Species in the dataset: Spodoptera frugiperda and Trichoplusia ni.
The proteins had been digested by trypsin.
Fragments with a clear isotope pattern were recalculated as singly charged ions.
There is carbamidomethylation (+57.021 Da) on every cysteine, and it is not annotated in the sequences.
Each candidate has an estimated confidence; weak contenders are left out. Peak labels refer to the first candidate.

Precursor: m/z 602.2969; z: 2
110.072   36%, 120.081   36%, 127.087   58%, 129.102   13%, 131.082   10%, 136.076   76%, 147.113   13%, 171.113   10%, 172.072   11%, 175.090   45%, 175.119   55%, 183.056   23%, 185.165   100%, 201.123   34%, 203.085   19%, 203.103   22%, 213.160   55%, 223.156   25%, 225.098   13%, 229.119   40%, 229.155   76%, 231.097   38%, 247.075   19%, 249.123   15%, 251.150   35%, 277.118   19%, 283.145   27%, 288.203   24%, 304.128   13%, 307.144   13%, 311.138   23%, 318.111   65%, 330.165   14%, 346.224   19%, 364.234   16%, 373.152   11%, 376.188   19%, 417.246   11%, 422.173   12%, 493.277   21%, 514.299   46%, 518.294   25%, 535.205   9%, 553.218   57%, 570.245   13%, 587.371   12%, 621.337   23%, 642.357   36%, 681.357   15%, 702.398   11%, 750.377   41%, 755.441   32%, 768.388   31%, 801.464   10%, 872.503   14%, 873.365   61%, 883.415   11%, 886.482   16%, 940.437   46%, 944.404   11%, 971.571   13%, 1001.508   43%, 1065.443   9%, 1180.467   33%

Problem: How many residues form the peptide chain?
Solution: 10 amino acid residues.

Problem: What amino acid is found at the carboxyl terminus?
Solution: R, arginine.

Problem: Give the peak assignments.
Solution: 175.119 y1, 288.203 y2, 417.246 y3, 514.299 y4, 642.357 y5, 755.441 y6, 886.482 y7, 1001.508 y8, 203.085 b2, 318.111 b3, 175.090 a2

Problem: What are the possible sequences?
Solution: AMDMIQPELR
Reliability: firm

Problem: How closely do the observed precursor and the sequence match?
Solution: Against the calculated m/z of 602.2967, the error is +0.4 ppm.

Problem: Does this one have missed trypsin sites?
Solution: Missed sites: 0.

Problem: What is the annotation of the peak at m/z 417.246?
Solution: The m/z 417.246 peak is y3, meaning the last 3 residues (ELR), charge 1+.